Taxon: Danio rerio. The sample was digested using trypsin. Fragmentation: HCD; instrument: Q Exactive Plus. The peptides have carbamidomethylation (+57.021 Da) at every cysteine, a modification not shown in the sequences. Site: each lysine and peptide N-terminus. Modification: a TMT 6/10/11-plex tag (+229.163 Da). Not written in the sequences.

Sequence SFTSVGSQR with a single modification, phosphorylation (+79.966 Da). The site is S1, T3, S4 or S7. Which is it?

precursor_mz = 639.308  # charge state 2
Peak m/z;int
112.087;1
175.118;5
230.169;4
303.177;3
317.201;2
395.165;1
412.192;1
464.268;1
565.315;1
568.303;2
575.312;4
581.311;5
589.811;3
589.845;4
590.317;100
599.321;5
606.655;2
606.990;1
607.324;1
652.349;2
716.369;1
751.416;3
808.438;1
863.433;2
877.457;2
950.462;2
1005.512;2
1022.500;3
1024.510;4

The modified site is S7, giving SFTSVGS[Phospho]QR. For b(4) at 652.349, b(5) at 751.416 and b(6) at 808.438, S7 gives a match and placement on S4 gives none. The ion evidence from b(4) at 652.349, b(5) at 751.416 and b(6) at 808.438 matches a modified S7 and not a modification on T3. The observation of b(1) at 317.201, b(4) at 652.349 and b(5) at 751.416 is consistent with S7 and inconsistent with S1.

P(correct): 0.99
What each peak is: imm(R-NH3) = 112.09, y(1) = 175.12, cleaved tag = 230.17, y(2) = 303.18, b(1) = 317.20, b(2) = 464.27, b(3) = 565.32, precursor-H3PO4 2+ = 590.32, b(4) = 652.35, y(7)-H3PO4 = 716.37, b(5) = 751.42, b(6) = 808.44, y(8)-H3PO4 = 863.43, b(7)-H3PO4 = 877.46, b(8)-H3PO4 = 1005.51